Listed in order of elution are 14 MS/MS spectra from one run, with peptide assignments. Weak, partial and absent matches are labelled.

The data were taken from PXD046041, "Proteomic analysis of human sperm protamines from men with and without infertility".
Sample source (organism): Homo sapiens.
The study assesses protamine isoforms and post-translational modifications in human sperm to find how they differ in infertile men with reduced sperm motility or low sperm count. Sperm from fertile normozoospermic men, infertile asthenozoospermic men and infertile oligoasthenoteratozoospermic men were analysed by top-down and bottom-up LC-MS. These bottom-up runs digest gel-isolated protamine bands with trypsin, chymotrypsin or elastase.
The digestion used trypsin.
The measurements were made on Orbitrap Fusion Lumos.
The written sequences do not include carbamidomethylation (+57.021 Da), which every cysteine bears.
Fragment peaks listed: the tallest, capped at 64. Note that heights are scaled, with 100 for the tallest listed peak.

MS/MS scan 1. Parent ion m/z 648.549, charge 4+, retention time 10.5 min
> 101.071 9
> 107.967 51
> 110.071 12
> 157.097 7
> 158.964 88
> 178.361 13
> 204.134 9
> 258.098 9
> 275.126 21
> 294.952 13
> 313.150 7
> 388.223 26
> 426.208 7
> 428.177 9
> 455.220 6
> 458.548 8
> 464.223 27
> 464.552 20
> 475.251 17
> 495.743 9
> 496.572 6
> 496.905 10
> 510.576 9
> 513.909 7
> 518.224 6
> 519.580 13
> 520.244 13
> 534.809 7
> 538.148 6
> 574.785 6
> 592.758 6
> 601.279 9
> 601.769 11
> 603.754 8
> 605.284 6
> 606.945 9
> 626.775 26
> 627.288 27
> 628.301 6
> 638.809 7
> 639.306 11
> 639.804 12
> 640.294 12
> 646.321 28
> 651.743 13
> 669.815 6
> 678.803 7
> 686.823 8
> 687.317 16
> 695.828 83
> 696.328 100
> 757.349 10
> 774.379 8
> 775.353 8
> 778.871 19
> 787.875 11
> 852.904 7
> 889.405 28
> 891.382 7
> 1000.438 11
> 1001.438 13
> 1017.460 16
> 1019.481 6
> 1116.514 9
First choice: HHKGGQAHHGTQNPSQDQGNSPSGK
Confidence: 0.99
Matched peaks:
101.071: imm Q
110.071: imm H
204.134: y_2
275.126: b_2
313.150: internal-PSQ
388.223: y_4
426.208: b_12 3+
428.177: internal-PSQD
464.223: b_13 3+
475.251: y_5
495.743: b_9 2+
496.572: b_14 3+
496.905: b_14 3+ isotope
574.785: b_11 2+
592.758: y_12-NH3 2+
601.279: y_12 2+
628.301: b_6-NH3
638.809: b_12 2+
639.306: b_12 2+ isotope
639.804: b_12 2+ 2nd isotope
646.321: y_7
686.823: b_13-H2O 2+
687.317: b_13-NH3 2+
695.828: b_13 2+
696.328: b_13 2+ isotope
757.349: y_8-NH3
774.379: y_8
778.871: b_15-H2O 2+
787.875: b_15 2+
889.405: y_9
1000.438: y_10-NH3
1001.438: y_10-NH3 isotope
1017.460: y_10

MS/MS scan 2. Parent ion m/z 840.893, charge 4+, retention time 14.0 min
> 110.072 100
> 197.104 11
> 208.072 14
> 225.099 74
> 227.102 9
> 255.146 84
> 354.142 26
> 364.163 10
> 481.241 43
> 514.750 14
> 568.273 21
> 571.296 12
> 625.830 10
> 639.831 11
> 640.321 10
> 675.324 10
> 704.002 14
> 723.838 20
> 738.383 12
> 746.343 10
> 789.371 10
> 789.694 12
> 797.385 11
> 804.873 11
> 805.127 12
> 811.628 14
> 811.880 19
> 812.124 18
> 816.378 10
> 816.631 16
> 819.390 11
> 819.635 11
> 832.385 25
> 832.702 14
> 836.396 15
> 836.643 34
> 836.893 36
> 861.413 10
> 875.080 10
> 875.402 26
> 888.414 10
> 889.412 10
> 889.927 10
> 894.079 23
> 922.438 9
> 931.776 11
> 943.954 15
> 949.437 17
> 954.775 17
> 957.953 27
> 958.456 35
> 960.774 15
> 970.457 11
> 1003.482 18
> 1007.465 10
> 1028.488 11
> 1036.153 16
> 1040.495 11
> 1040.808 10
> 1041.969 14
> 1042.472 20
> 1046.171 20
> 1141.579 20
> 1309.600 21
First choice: SHEVYRQQLHGQEQGHHGQEEQGLSPEHV
Confidence: 0.99
Matched peaks:
110.072: imm H
197.104: a_2
225.099: b_2
227.102: internal-PE
255.146: y_2
354.142: b_3
364.163: internal-PEH
481.241: y_4
514.750: b_8 2+
568.273: y_5
571.296: b_9 2+
639.831: b_10 2+
723.838: y_13 2+
738.383: y_7
746.343: b_19 3+
789.371: b_20 3+
811.880: y_15-H2O 2+
832.385: b_21 3+
836.396: parent-H2O 4+
836.643: parent-NH3 4+
836.893: parent-NH3 4+ isotope
875.080: b_22 3+
889.412: b_15 2+
894.079: b_23 3+
931.776: b_24 3+
949.437: y_17 2+
957.953: b_16 2+
958.456: b_16 2+ isotope
960.774: b_25 3+
1028.488: b_8
1036.153: b_27 3+
1041.969: y_19 2+
1042.472: y_19 2+ isotope
1046.171: y_27 3+
1141.579: b_9
1309.600: y_12

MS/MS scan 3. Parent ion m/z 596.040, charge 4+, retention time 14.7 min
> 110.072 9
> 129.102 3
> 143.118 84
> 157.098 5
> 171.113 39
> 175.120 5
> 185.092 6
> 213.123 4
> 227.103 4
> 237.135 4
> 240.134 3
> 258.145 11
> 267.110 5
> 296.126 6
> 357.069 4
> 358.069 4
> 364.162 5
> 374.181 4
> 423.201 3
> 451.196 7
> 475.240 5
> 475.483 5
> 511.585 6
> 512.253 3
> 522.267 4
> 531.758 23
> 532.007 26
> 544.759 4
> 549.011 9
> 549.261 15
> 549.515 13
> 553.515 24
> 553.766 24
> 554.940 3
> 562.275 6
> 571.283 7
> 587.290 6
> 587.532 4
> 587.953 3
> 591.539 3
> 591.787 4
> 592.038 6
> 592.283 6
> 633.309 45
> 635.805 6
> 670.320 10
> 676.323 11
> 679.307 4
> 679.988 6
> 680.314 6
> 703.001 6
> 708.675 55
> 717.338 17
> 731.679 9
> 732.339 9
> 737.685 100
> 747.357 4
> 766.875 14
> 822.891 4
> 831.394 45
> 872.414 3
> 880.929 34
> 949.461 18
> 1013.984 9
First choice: GLSPEHVEVYERTHGQSHYR
Confidence: 0.99
Matched peaks:
110.072: imm H
143.118: a_2
157.098: internal-SP-CO
171.113: b_2
175.120: y_1
185.092: internal-SP
227.103: internal-PE
237.135: internal-HV
240.134: b_3-H2O
258.145: b_3
267.110: internal-EH
364.162: internal-PEH
374.181: y_6 2+
451.196: internal-SPEH
475.240: y_3
511.585: y_12 3+
531.758: y_17 4+
532.007: y_17 4+ isotope
553.515: y_18 4+
553.766: y_18 4+ isotope
562.275: y_4
571.283: y_9 2+
591.539: parent-H2O 4+
591.787: parent-NH3 4+
592.038: parent-NH3 4+ isotope
633.309: y_15 3+
635.805: y_10 2+
676.323: y_16 3+
708.675: y_17 3+
717.338: y_11 2+
737.685: y_18 3+
747.357: y_6
766.875: y_12 2+
831.394: y_13 2+
872.414: y_14-NH3 2+
880.929: y_14 2+
949.461: y_15 2+
1013.984: y_16 2+

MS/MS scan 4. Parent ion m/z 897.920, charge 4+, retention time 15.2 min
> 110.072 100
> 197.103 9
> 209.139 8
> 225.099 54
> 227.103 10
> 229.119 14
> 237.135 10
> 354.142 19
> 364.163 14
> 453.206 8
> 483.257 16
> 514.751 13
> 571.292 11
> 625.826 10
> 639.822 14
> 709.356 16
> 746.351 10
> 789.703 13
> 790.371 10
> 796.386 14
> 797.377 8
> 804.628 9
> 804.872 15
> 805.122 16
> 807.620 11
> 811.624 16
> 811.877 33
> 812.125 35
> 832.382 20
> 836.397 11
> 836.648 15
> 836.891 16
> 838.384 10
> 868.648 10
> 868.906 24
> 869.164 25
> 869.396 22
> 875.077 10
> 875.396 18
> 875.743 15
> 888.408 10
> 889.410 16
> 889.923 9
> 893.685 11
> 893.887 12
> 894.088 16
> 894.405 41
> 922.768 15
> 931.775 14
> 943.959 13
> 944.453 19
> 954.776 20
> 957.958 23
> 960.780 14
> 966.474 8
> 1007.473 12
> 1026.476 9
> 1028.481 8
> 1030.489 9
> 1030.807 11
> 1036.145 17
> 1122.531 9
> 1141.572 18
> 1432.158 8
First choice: SHEVYRQQLHGQEQGHHGQEEQGLSPEHVEV
Confidence: 0.99
Matched peaks:
110.072: imm H
197.103: a_2
209.139: internal-HV-CO
225.099: b_2
227.103: internal-PE
229.119: y_2-H2O
237.135: internal-HV
354.142: b_3
364.163: internal-PEH
453.206: b_4
483.257: y_4
514.751: b_8 2+
571.292: b_9 2+
639.822: b_10 2+
709.356: y_6
746.351: b_19 3+
796.386: y_7
832.382: b_21 3+
875.077: b_22 3+
889.410: b_15 2+
894.088: b_23 3+
931.775: b_24 3+
957.958: b_16 2+
960.780: b_25 3+
1026.476: b_17 2+
1028.481: b_8
1036.145: b_27 3+
1141.572: b_9
1432.158: b_25-NH3 2+

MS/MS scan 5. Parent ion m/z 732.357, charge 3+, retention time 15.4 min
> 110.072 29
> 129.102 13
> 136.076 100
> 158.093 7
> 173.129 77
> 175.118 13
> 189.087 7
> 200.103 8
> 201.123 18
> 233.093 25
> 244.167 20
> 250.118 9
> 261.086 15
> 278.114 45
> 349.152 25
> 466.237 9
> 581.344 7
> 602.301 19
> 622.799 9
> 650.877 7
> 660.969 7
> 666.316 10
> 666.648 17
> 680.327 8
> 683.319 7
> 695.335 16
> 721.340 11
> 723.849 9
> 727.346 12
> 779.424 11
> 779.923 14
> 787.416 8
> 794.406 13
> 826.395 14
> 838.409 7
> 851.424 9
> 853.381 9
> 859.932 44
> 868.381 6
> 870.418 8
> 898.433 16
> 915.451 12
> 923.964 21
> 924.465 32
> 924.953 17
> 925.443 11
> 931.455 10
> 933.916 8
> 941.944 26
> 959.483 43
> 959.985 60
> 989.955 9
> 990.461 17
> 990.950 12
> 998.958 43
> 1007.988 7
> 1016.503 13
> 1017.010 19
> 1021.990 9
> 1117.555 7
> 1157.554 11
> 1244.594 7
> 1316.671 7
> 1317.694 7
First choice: YNAQCQ[Deamidated]ETIRVTKPCTPK
Confidence: 0.85
Close rivals: something else - 0.15
Matched peaks:
129.102: y_1-H2O
136.076: imm Y
244.167: y_2
250.118: a_2
261.086: b_2-NH3
278.114: b_2
349.152: b_3
602.301: y_5
650.877: y_11 2+
779.923: y_13 2+
851.424: y_14-NH3 2+
859.932: y_14 2+
915.451: y_15-NH3 2+
923.964: y_15 2+
924.465: y_15 2+ isotope
959.483: y_16 2+
959.985: y_16 2+ isotope
1007.988: y_17-NH3 2+
1016.503: y_17 2+
1017.010: y_17 2+ isotope

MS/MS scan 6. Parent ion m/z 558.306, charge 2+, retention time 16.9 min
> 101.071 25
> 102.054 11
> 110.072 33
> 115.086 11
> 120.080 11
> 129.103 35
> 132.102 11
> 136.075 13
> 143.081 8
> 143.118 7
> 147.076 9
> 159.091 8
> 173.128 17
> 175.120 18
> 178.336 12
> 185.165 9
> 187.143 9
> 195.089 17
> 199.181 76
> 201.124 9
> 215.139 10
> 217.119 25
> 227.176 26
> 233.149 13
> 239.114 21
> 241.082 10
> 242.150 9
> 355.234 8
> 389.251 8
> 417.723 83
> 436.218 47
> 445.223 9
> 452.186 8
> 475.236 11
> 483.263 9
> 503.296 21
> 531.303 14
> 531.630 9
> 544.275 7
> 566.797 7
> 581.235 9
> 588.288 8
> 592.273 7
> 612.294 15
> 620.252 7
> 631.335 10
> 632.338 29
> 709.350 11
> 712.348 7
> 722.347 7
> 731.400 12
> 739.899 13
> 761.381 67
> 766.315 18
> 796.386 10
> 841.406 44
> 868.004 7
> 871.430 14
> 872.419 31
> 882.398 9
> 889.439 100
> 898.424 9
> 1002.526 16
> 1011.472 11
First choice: LLQEENRTL
Confidence: 0.99
Matched peaks:
101.071: imm Q
102.054: imm E
132.102: y_1
199.181: a_2
215.139: y_2-H2O
227.176: b_2
233.149: y_2
242.150: internal-LQ
355.234: b_3
389.251: y_3
436.218: y_7-H2O 2+
445.223: y_7 2+
503.296: y_4
632.338: y_5
709.350: b_6-H2O
761.381: y_6
871.430: y_7-H2O
872.419: y_7-NH3
889.439: y_7
1002.526: y_8

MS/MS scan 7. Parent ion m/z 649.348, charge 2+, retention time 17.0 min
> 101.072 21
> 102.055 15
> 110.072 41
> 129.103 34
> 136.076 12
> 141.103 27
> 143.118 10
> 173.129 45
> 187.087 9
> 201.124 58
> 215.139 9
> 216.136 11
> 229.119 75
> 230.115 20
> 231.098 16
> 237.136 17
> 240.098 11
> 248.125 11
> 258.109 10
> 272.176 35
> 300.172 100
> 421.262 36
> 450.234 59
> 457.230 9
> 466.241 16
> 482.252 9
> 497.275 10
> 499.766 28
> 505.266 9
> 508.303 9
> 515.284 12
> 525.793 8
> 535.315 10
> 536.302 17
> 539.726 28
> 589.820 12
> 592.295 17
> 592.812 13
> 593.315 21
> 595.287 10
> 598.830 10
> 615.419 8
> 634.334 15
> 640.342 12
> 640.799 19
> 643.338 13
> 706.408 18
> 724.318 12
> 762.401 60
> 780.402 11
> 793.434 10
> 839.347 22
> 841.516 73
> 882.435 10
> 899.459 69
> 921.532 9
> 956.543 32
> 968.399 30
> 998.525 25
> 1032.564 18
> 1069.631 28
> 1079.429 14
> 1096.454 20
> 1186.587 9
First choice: LWVHGLSKEQT
Confidence: 0.99
Matched peaks:
101.072: imm Q
102.055: y_1-H2O
110.072: imm H
173.129: internal-LS-CO
201.124: internal-LS
216.136: internal-SK
230.115: y_2-H2O
231.098: y_2-NH3
237.136: internal-VH
240.098: internal-EQ-H2O
248.125: y_2
258.109: internal-EQ
272.176: a_2
300.172: b_2
450.234: y_8 2+
499.766: y_9 2+
505.266: y_4
508.303: a_4
525.793: b_9 2+
536.302: b_4
589.820: b_10 2+
592.295: y_5
592.812: y_10 2+
593.315: b_5
640.342: parent-H2O 2+
706.408: b_6
762.401: y_7
793.434: b_7
882.435: y_8-NH3
899.459: y_8
921.532: b_8
998.525: y_9
1032.564: b_9-H2O

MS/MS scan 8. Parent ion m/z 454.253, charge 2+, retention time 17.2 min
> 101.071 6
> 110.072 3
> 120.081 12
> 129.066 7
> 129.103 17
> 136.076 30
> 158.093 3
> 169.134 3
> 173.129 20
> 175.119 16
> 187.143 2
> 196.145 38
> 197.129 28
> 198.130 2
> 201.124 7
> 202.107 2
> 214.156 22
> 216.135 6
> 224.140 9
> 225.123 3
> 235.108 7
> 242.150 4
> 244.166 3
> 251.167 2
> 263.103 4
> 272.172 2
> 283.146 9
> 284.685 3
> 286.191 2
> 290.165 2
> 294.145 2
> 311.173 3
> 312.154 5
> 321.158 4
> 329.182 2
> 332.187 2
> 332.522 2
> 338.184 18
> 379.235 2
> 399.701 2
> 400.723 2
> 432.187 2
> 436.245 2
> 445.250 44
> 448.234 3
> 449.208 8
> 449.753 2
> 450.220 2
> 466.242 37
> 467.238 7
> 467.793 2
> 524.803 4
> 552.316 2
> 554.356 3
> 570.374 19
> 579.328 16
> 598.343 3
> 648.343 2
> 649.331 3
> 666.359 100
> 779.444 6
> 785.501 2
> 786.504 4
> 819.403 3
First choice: QISLQYR
Confidence: 0.99
Matched peaks:
101.071: a_1
136.076: imm Y
158.093: y_1-NH3
173.129: internal-IS-CO
175.119: y_1
201.124: internal-IS
214.156: a_2
224.140: b_2-H2O
225.123: b_2-NH3
242.150: b_2
290.165: y_4 2+
311.173: b_3-H2O
312.154: b_3-NH3
321.158: y_2-NH3
329.182: b_3
338.184: y_2
445.250: parent-H2O 2+
448.234: y_3-H2O
466.242: y_3
552.316: b_5-H2O
579.328: y_4
648.343: y_5-H2O
649.331: y_5-NH3
666.359: y_5
779.444: y_6

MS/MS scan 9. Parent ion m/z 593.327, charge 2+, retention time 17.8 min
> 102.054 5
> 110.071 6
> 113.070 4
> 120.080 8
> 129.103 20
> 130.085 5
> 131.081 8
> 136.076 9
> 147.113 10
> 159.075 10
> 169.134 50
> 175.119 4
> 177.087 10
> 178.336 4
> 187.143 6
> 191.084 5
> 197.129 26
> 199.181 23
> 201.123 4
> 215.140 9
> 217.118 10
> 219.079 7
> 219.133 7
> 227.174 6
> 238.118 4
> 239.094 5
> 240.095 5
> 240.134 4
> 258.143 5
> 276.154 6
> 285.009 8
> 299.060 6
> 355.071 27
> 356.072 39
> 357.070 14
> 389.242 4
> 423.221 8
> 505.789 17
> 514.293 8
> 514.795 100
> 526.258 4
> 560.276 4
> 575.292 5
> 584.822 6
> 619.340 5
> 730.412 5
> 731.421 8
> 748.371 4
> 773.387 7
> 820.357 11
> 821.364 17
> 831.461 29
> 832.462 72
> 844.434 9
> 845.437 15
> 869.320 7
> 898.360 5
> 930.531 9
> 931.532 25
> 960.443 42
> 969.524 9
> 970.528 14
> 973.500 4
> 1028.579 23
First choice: GTPVTNNLLEK
Confidence: 0.90
Matched peaks:
102.054: imm E
129.103: y_1-H2O
130.085: y_1-NH3
131.081: a_2
147.113: y_1
159.075: b_2
238.118: b_3-H2O
258.143: y_2-H2O
276.154: y_2
389.242: y_3
505.789: y_9-NH3 2+
514.293: y_9 2+
584.822: parent-NH3 2+
730.412: y_6
831.461: y_7
930.531: y_8

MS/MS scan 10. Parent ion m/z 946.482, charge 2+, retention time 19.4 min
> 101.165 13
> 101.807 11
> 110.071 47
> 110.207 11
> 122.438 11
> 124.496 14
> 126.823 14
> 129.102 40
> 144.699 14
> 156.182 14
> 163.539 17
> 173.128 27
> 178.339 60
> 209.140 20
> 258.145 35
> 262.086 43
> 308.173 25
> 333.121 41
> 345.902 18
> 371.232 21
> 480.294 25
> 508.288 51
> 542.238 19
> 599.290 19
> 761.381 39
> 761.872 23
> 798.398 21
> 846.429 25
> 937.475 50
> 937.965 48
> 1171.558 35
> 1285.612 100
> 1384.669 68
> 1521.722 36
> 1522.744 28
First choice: SLGLHVNEEEQERPVGV
Confidence: 0.90
Matched peaks:
110.071: imm H
173.128: a_2
258.145: b_3
308.173: internal-GLH
371.232: b_4
480.294: a_5
508.288: b_5
761.381: b_13 2+
846.429: y_15 2+
937.475: parent-H2O 2+
937.965: parent-NH3 2+
1171.558: y_10
1285.612: y_11
1384.669: y_12
1521.722: b_13

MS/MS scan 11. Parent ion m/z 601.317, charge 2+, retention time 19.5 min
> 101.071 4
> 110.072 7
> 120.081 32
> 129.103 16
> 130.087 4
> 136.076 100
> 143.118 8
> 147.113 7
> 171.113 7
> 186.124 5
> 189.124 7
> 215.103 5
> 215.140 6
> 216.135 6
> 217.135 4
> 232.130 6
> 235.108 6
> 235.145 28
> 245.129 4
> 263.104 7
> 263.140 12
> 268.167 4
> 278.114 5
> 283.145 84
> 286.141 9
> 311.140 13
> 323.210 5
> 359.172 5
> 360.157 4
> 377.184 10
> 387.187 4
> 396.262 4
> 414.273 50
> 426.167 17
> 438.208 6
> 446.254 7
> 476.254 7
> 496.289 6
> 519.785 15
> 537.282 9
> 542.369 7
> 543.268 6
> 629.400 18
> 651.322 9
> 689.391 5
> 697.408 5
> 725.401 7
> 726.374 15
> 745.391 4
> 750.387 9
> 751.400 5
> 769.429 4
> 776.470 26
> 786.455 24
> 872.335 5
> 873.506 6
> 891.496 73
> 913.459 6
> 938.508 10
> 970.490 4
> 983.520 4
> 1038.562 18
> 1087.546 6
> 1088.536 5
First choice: YFDFSKPGIK
Confidence: 0.99
Matched peaks:
120.081: imm F
129.103: y_1-H2O
130.087: y_1-NH3
136.076: imm Y
143.118: internal-GI-CO
147.113: y_1
171.113: internal-GI
216.135: internal-SK
235.108: internal-FS
263.104: internal-FD
268.167: internal-PGI
283.145: a_2
311.140: b_2
396.262: y_4-H2O
414.273: y_4
426.167: b_3
446.254: y_8 2+
519.785: y_9 2+
542.369: y_5
629.400: y_6
776.470: y_7
891.496: y_8
1038.562: y_9

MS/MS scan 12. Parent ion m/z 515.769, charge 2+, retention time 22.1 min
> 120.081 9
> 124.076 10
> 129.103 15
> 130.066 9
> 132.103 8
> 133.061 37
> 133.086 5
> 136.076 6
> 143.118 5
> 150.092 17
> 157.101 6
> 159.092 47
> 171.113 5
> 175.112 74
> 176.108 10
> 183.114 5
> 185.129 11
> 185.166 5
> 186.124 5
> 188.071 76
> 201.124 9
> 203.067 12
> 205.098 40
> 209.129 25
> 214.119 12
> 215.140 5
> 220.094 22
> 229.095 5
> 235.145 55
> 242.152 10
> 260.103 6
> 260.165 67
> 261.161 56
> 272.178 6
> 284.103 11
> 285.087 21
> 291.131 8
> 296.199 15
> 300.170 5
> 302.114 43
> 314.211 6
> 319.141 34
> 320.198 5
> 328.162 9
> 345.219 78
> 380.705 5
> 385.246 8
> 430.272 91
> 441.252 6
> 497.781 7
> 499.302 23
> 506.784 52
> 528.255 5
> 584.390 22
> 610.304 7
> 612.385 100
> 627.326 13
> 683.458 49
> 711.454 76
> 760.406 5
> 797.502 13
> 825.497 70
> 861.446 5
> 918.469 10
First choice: WINNVIASN
Confidence: 0.85
Close rivals: something else - 0.15
Matched peaks:
133.061: y_1
159.092: imm W
203.067: y_2-NH3
220.094: y_2
272.178: a_2
291.131: y_3
300.170: b_2
528.255: b_4
610.304: b_5-NH3
627.326: b_5

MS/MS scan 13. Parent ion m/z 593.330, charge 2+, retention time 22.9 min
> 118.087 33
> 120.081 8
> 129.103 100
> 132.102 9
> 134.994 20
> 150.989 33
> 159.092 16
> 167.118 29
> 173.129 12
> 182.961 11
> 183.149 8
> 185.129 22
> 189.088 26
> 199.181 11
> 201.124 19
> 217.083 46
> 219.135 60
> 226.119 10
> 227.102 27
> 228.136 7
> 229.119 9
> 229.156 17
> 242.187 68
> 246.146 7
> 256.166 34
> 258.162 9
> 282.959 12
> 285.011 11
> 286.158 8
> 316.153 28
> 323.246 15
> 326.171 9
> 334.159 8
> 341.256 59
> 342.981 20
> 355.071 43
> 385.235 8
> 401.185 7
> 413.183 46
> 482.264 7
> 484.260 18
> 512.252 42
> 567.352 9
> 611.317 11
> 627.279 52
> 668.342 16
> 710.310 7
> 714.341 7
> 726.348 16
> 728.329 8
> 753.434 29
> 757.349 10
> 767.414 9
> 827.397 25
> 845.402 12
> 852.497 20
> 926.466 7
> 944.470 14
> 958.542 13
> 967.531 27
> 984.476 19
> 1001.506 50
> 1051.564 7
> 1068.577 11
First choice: LKVPEWVDTV
Confidence: 0.99
Matched peaks:
118.087: y_1
159.092: imm W
201.124: y_2-H2O
219.135: y_2
242.187: b_2
316.153: y_3-H2O
323.246: b_3-H2O
326.171: internal-VPE
334.159: y_3
341.256: b_3
401.185: internal-WVD
413.183: internal-PEW
512.252: internal-VPEW
567.352: b_5
627.279: internal-PEWVD
728.329: internal-PEWVDT
753.434: b_6
827.397: y_7-H2O
845.402: y_7
852.497: b_7
926.466: y_8-H2O
944.470: y_8
967.531: b_8
1051.564: b_9-NH3
1068.577: b_9

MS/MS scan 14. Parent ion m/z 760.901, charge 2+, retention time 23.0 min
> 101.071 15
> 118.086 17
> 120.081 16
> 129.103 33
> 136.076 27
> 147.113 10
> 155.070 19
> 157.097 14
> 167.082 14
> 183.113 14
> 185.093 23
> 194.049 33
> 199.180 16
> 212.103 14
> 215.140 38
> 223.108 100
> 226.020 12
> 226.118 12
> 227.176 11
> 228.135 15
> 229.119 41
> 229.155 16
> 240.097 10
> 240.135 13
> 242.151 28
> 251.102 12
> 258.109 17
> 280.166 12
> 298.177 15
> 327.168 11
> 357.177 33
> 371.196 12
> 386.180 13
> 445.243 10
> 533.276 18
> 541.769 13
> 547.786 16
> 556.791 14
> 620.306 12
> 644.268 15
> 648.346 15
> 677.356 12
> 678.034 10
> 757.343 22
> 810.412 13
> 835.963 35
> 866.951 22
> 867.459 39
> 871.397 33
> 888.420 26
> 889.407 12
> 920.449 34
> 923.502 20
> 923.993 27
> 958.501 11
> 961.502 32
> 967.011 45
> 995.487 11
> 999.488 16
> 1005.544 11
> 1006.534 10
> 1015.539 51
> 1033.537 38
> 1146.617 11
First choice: AAEKGYSVGGLLQEV
Confidence: 0.75
Close rivals: something else - 0.25
Matched peaks:
101.071: imm Q
118.086: y_1
136.076: imm Y
229.119: y_2-H2O
357.177: y_3-H2O
620.306: b_6
920.449: b_10
1005.544: a_11
1033.537: b_11
1146.617: b_12